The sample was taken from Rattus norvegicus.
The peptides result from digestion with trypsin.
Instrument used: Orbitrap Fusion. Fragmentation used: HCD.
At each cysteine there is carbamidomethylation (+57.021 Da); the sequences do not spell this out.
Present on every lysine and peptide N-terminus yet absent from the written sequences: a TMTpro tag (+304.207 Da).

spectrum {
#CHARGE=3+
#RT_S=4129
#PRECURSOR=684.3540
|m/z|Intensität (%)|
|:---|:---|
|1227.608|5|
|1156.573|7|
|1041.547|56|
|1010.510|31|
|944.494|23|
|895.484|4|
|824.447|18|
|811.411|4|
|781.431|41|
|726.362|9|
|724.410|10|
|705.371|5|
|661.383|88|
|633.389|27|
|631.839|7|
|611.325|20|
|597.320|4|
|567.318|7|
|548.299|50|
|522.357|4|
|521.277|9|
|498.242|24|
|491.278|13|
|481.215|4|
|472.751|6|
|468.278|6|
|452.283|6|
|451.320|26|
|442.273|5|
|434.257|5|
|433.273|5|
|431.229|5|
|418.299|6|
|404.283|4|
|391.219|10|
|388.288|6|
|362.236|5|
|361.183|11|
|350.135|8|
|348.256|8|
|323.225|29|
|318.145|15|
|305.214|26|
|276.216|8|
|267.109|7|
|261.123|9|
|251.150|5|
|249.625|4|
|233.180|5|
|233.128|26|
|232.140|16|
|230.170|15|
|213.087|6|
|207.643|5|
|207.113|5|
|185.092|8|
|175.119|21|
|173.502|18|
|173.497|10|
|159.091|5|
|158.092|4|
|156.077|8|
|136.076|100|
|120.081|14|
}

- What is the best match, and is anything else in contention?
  {"GEGLYADPYGLLHEGR": "99%"}

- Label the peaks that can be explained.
  Y immonium (136.076); b4 (661.383); y9 (1041.547); b3 (548.299); y7 (781.431); b7 (1010.510); a4 (633.389); cleaved tag (305.214); int(PY-CO) (233.128); y4 (498.242); y8 (944.494); y1 (175.119); y5 (611.325); b5 (824.447); y2 (232.140); int(PYG) (318.145); b2 (491.278); y3 (361.183); y7^2 (391.219); y6 (724.410); int(PY) (261.123); y9^2 (521.277); int(YAD) (350.135); int(DP-CO) (185.092); int(HE) (267.109); y10 (1156.573); y8^2 (472.751); int(DP) (213.087); b1 (362.236); int(PYGL) (431.229); y11 (1227.608); int(LH) (251.150); y4-NH3 (481.215); b6 (895.484); y4^2 (249.625); y1-NH3 (158.092)

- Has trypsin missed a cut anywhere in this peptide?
  Zero missed sites.

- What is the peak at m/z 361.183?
  The peak at m/z 361.183 comes from y3, that is, the last 3 residues (EGR), charge 1+.

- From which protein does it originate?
  SRC kinase signaling inhibitor 1 (Srcin1, Q9QXY2), residues 427 to 442 (shared; other genes: 1).

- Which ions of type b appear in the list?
  b1, b2, b3, b4, b5, b6 and b7.